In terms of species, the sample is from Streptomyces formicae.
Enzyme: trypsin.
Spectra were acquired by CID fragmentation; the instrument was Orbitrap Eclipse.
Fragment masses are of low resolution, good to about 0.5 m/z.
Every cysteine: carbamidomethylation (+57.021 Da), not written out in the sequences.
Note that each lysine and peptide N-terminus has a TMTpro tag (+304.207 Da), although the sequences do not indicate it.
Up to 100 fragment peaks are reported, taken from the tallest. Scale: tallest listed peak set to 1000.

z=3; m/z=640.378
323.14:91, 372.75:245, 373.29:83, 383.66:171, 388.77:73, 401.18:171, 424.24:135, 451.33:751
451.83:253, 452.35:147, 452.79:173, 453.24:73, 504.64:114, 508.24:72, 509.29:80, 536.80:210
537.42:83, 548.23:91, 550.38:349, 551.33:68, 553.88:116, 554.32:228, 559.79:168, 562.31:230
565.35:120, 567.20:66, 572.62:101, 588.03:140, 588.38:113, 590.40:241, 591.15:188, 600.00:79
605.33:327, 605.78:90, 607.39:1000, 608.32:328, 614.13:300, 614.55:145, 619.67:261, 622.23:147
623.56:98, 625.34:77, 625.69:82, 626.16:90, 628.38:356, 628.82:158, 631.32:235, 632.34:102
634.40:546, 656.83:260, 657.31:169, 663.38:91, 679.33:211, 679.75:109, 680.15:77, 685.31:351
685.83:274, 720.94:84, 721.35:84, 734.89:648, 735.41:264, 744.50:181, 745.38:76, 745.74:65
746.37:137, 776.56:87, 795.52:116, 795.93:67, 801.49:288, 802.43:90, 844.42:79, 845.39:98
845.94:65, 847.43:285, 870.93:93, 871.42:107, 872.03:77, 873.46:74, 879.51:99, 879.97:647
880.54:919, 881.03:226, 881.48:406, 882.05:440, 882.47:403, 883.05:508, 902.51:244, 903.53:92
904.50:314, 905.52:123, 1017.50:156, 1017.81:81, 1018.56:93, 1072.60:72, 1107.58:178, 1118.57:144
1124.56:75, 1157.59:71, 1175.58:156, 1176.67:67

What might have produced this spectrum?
{"AADTLAGLTGHGVK": "99%"}

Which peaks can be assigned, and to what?
451.33 y1 | 550.38 y2 | 607.39 y3 | 744.50 y4 | 372.75 y4^2 | 801.49 y5 | 902.51 y6 | 508.24 y7^2 | 1072.60 y8 | 536.80 y8^2 | 572.62 y9^2 | 628.82 y10^2 | 679.33 y11^2 | 562.31 b3 | 663.38 b4 | 847.43 b6 | 904.50 b7 | 1017.50 b8 | 1118.57 b9 | 559.79 b9^2 | 1175.58 b10 | 588.38 b10^2 | 656.83 b11^2 | 685.31 b12^2 | 734.89 b13^2 | 590.40 y3-NH3 | 1157.59 b10-H2O | 634.40 precursor-H2O^3 | 551.33 y2 isotope | 608.32 y3 isotope | 745.38 y4 isotope | 802.43 y5 isotope | 903.53 y6 isotope | 905.52 b7 isotope | 1176.67 b10 isotope

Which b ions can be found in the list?
b3, b4, b6, b7, b8, b9, b10, b11, b12 and b13.